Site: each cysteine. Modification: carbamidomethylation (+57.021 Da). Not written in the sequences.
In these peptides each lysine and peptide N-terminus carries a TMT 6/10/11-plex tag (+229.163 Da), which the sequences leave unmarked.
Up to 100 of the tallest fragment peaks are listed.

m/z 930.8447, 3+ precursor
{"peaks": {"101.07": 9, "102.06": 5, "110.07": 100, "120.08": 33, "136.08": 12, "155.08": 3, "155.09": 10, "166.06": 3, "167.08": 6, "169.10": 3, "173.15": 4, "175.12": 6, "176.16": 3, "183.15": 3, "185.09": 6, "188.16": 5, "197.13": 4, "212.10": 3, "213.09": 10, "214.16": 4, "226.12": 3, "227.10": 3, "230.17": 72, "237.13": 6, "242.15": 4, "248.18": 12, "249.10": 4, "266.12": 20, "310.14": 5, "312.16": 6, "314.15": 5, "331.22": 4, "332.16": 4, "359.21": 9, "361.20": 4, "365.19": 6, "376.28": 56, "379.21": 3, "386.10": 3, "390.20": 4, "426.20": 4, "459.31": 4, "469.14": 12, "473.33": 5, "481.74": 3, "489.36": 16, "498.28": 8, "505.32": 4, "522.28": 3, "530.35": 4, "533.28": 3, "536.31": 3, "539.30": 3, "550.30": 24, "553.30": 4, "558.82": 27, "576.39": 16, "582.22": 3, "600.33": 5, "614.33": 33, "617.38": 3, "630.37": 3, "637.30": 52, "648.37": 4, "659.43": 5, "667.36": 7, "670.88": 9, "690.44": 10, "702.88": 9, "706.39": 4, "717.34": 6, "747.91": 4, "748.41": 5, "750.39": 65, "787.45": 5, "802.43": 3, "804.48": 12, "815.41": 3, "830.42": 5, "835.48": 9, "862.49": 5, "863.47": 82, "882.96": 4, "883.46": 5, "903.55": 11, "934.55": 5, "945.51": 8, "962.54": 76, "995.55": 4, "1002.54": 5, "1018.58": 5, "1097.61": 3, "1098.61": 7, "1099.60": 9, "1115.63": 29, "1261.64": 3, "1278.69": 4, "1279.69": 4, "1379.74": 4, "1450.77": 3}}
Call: EYDLIVHQLATYPDVNNSIK
Estimated probability: 99%
PTMs: only the fixed ones
Molecular formula: C121[13C]8H202N28[15N]2O38
Precursor mass error: +4.2 ppm
Bonds covered: 19 of 19
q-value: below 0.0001
Protein match: Vacuolar protein sorting-associated protein 26A (Vps26a, P40336)
Residues: 146-165
Species: Mus musculus
Measured neutral mass: 2789.512 Da
Fragment ions: 101.07 imm Q; 102.06 imm E; 110.07 imm H; 136.08 imm Y; 185.09 int PD-CO; 213.09 int PD; 214.16 int QL-CO; 230.17 whole tag; 237.13 int VH; 242.15 int QL; 266.12 int HQ; 312.16 int PDV; 331.22 a(1); 359.21 b(1); 365.19 int VHQ; 376.28 y(1); 426.20 int PDVN; 489.36 y(2); 522.28 b(2); 550.30 b(7)^2; 576.39 y(3); 614.33 b(8)^2; 637.30 b(3); 670.88 b(9)^2; 690.44 y(4); 706.39 b(10)^2; 747.91 b(11)-H2O^2; 748.41 b(11)-H2O^2 iso1; 750.39 b(4); 787.45 y(5)-NH3; 804.48 y(5); 835.48 a(5); 863.47 b(5); 903.55 y(6); 934.55 a(6); 962.54 b(6); 1018.58 y(7); 1097.61 y(8)-H2O; 1098.61 y(8)-NH3; 1099.60 b(7); 1115.63 y(8); 1278.69 y(9); 1279.69 y(9) iso1; 1379.74 y(10); 1450.77 y(11)
Further peaks fit a co-eluting peptide: SVVDSLDIESM[Oxidation]TIEDEYSGPK (3+), giving 473.33 y(2); 530.35 y(3); 617.38 y(4); 630.37 b(4); 945.51 b(7)

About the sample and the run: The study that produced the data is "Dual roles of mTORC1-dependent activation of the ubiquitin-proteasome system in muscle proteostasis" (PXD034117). The sample comes from Mus musculus. Experimental condition: material: skeletal muscle. Proteins were digested with trypsin. Instrument | Q Exactive HF.